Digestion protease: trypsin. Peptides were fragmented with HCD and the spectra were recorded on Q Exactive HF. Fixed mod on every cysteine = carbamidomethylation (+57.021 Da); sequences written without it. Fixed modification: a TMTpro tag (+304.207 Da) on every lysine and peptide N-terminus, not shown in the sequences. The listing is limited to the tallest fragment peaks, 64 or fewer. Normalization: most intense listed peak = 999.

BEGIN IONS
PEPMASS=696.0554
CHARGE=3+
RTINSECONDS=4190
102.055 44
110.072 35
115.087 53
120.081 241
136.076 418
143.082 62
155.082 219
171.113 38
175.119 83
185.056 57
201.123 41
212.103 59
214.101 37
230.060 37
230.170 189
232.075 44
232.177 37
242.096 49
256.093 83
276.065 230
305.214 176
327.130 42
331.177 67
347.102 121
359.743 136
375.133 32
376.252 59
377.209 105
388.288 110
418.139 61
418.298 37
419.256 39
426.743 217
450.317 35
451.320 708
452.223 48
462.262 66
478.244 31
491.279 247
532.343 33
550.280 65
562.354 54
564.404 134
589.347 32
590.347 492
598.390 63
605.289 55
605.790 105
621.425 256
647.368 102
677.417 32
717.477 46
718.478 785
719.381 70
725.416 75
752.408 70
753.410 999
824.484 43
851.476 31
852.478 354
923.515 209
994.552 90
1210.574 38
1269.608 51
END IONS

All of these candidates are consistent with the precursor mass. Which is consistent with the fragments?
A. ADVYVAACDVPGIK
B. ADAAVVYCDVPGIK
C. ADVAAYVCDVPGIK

Answer: A, ADVYVAACDVPGIK.

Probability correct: 0.99
Fragment matches:
ion	m/z
y1	451.320
y2	564.404
y3	621.425
y4	718.478
y4++	359.743
b1	376.252
b2	491.279
b3	590.347
b4	753.410
b5	852.478
b6	923.515
b7	994.552
b9	1269.608
a3	562.354
a4	725.416
a5	824.484
AA-CO internal	115.087
AA internal	143.082
PG internal	155.082
VA internal	171.113
AC internal	232.075
CD internal	276.065
ACD internal	347.102
CDV internal	375.133
AACD internal	418.139
Imm-Y	136.076
tag ion	305.214